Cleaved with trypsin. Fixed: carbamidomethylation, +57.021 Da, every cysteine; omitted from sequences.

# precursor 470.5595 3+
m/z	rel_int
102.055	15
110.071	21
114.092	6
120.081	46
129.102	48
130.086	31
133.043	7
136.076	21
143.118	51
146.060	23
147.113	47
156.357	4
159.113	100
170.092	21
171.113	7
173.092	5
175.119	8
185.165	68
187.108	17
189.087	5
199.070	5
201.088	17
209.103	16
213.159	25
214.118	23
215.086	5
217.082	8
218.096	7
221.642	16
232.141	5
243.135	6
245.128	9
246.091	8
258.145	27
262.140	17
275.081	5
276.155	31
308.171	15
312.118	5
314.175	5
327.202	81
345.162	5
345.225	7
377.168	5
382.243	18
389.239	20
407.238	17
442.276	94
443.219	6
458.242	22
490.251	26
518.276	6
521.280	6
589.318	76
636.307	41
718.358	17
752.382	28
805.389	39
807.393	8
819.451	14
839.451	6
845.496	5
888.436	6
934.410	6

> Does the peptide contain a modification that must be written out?
Yes. Modification(s): oxidation on M5.

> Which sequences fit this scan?
IVNMM[Oxidation]SEAEIEK
Reliability: confident

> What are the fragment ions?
{"102.06": "immonium E", "129.10": "y1-H2O", "130.09": "y1-NH3", "147.11": "y1", "185.17": "a2", "213.16": "b2", "258.15": "y2-H2O", "276.16": "y2", "327.20": "b3", "389.24": "y3", "458.24": "b4", "518.28": "y4", "589.32": "y5", "718.36": "y6", "805.39": "y7", "934.41": "y8-H2O"}